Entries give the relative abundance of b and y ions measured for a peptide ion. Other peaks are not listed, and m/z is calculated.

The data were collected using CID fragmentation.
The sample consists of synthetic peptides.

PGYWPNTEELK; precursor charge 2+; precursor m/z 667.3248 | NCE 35
260.197 4 y2
318.145 18 b3
389.239 2 y3
504.224 23 b4
508.756 1 y8^2
518.282 1 y4
590.288 1 y9^2
601.277 2 b5
619.330 2 y5
733.373 4 y6
830.425 100 y7
945.410 2 b8
1016.505 25 y8
1074.453 9 b9
1179.568 6 y9
1187.537 4 b10
1236.589 6 y10

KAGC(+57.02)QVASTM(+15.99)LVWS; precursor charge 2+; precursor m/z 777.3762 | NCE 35
292.129 11 y2
391.198 3 y3
417.191 1 b4
452.221 2 b9^2
504.282 2 y4
545.250 2 b5
582.281 5 b11^2
631.815 19 b12^2
644.318 12 b6
651.317 5 y5
715.356 18 b7
724.855 100 b13^2
752.365 5 y6
802.388 4 b8
839.397 3 y7
903.435 3 b9
910.434 5 y8
1050.471 3 b10
1163.555 5 b11
1262.623 45 b12
1354.613 3 y12
1425.650 1 y13

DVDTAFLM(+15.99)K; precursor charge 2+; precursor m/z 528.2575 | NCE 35
215.103 24 b2
294.148 5 y2
330.130 8 b3
407.232 8 y3
421.210 5 y7^2
431.177 11 b4
470.744 2 y8^2
502.214 12 b5
554.301 29 y4
625.338 20 y5
649.283 7 b6
726.385 19 y6
762.367 5 b7
841.412 100 y7
909.402 10 b8

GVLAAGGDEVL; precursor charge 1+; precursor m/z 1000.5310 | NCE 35
412.255 3 b5
469.277 2 b6
526.298 2 b7
589.283 3 y6
641.325 7 b8
660.320 7 y7
731.357 7 y8
770.368 19 b9
844.441 7 y9
869.436 100 b10
943.509 4 y10

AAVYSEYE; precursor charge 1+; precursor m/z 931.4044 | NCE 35
311.124 6 y2
405.213 5 b4
440.166 25 y3
492.245 5 b5
527.198 13 y4
621.288 53 b6
690.262 27 y5
784.351 100 b7
789.330 10 y6
860.367 1 y7

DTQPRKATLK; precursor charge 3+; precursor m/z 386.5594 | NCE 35
130.602 6 y2^2
147.113 8 y1
216.644 6 y4^2
217.082 14 b2
280.692 3 y5^2
299.651 3 b5^2
345.140 6 b3
358.742 14 y6^2
361.245 11 y3
363.698 6 b6^2
399.217 6 b7^2
407.269 100 y7^2
432.282 8 y4
442.193 6 b4
449.741 8 b8^2
471.298 89 y8^2
506.283 22 b9^2
521.822 39 y9^2

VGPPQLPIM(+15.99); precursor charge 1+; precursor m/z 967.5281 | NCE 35
351.203 2 b4
376.190 17 y3
479.261 7 b5
489.274 7 y4
592.345 100 b6
689.398 5 b7
714.385 15 y6
802.482 39 b8

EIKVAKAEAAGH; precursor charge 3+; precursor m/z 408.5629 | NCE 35
156.077 23 y1
213.098 8 y2
242.611 5 y5^2
243.134 8 b2
271.171 3 b5^2
278.130 58 y6^2
284.135 14 y3
335.218 3 b6^2
342.177 22 y7^2
355.172 100 y4
370.737 5 b7^2
371.229 9 b3
377.696 77 y8^2
427.230 81 y9^2
435.258 6 b8^2
470.297 6 b4
470.777 5 b9^2
484.215 34 y5
491.277 89 y10^2
506.295 12 b10^2
534.806 38 b11^2
541.334 5 b5
547.819 22 y11^2
555.252 100 y6
669.429 8 b6

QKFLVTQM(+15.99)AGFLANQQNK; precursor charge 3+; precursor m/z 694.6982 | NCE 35
257.161 5 b2
259.140 5 y4^2
261.156 9 y2
351.680 5 y6^2
359.218 7 b6^2
389.214 14 y3
404.229 7 b3
408.222 14 y7^2
423.248 9 b7^2
481.756 14 y8^2
496.765 14 b8^2
510.267 12 y9^2
517.313 33 b4
532.284 26 b9^2
545.786 14 y10^2
560.795 9 b10^2
616.382 58 b5
619.303 56 y11^2
631.316 72 y5
634.329 53 b11^2
683.333 100 y12^2
702.353 74 y6
717.429 28 b6
726.389 23 b13^2
733.856 33 y13^2
783.411 47 b14^2
815.437 67 y7
839.933 23 y15^2
845.488 35 b7
847.440 42 b15^2
911.469 30 b16^2
913.467 19 y16^2
962.505 33 y8
968.491 60 b17^2
977.514 12 y17^2
992.523 9 b8
1019.527 37 y9
1063.560 7 b9
1090.564 16 y10
1120.582 2 b10
1237.599 5 y11
1267.650 7 b11

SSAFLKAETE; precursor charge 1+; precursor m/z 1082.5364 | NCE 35
393.177 5 b4
506.261 25 b5
577.283 22 y5
634.356 11 b6
690.367 18 y6
705.393 70 b7
834.436 100 b8
837.435 17 y7
908.472 10 y8
935.483 83 b9
995.504 1 y9

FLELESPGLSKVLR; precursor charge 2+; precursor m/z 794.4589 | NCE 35
261.160 9 b2
288.203 2 y2
387.271 4 y3
390.202 17 b3
435.282 5 y8^2
478.798 6 y9^2
503.286 7 b4
515.366 4 y4
543.319 3 y10^2
599.861 22 y11^2
602.398 14 y5
632.329 7 b5
664.383 19 y12^2
715.482 3 y6
719.361 7 b6
720.925 7 y13^2
772.504 11 y7
869.557 100 y8
956.589 86 y9
986.519 3 b9
1073.551 1 b10
1085.631 44 y10
1198.715 14 y11
1300.715 2 b12
1327.758 8 y12
1413.799 4 b13

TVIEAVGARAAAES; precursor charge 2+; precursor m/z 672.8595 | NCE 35
201.123 5 b2
235.092 4 y2
306.130 14 y3
314.207 2 b3
377.167 2 y4
443.250 2 b4
448.204 5 y5
449.261 2 b9^2
484.780 7 b10^2
514.287 7 b5
520.298 20 b11^2
555.817 23 b12^2
572.801 8 y12^2
604.305 12 y6
613.356 16 b6
620.338 100 b13^2
622.336 2 y13^2
732.363 29 y8
741.414 8 b8
831.432 9 y9
897.515 18 b9
902.469 5 y10
968.552 13 b10
1031.512 4 y11
1039.589 71 b11
1110.627 30 b12
1144.596 3 y12

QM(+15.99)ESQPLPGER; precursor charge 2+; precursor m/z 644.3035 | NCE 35
361.183 3 y3
458.236 100 y4
492.176 5 b4
571.320 5 y5
620.234 13 b5
668.373 90 y6
796.431 8 y7
830.371 15 b7
883.463 7 y8
1012.506 7 y9

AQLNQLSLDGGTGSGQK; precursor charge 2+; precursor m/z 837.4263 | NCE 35
313.187 5 b3
332.193 4 y3
419.225 5 y4
427.230 5 b4
476.246 12 y5
555.289 10 b5
577.294 10 y6
624.315 3 y13^2
634.315 19 y7
668.373 27 b6
681.336 4 y14^2
691.337 51 y8
737.878 50 y15^2
755.405 9 b7
801.908 5 y16^2
806.364 70 y9
868.489 14 b8
919.448 35 y10
983.516 21 b9
1006.480 100 y11
1040.537 4 b10
1097.559 3 b11
1119.564 39 y12
1198.606 5 b12
1247.623 14 y13
1255.628 2 b13
1342.660 3 b14
1361.666 20 y14
1474.750 9 y15
1527.740 4 b16